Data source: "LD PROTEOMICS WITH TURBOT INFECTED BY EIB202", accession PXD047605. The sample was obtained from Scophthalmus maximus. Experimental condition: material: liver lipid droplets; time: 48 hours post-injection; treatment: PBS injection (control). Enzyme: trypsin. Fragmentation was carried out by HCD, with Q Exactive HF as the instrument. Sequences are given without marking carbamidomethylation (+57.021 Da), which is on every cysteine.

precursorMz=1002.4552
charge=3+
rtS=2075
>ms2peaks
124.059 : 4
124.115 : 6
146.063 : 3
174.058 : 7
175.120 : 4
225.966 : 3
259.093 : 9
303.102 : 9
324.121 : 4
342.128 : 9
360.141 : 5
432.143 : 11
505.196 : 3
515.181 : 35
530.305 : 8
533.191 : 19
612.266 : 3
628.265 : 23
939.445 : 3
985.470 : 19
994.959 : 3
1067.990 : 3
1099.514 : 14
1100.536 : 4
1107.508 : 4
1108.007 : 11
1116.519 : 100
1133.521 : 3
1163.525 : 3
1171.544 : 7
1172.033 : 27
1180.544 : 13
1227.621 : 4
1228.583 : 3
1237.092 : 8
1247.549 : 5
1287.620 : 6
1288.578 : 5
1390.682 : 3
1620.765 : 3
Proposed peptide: [+42.0106]-MEETLQPEQQETEYKNPNEDQGGIR (almost certain)
PTMs: acetylation on the N-terminus
Mass error: +2.7 ppm
Share of listed intensity explained: 91%
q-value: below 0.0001
Protein: tRNA (adenine(37)-N6)-methyltransferase (F2P81_010169, A0A6A4SX47)
Stretches of unproven order: E8-Q9, Q10-E11, T12-E13, P17-D20, Q21-I24
Fragment assignments:
  175.120 y1
  530.305 y5
  985.470 y9
  1099.514 y10
  1227.621 y11
  1390.682 y12
  1620.765 y14
  939.445 y16++
  1067.990 y18++
  1116.519 y19++
  1180.544 y20++
  1237.092 y21++
  1287.620 y22++
  174.058 b1
  303.102 b2
  432.143 b3
  533.191 b4
  994.959 y17-NH3++
  1108.007 y19-NH3++
  1171.544 y20-H2O++
  1172.033 y20-NH3++
  1228.583 y21-NH3++
  515.181 b4-H2O
  628.265 b5-H2O
  1107.508 b18-H2O++
  146.063 a1
  505.196 a4
  259.093 internal EE
  342.128 internal EET-H2O
  360.141 internal EET
  612.266 internal PEQQE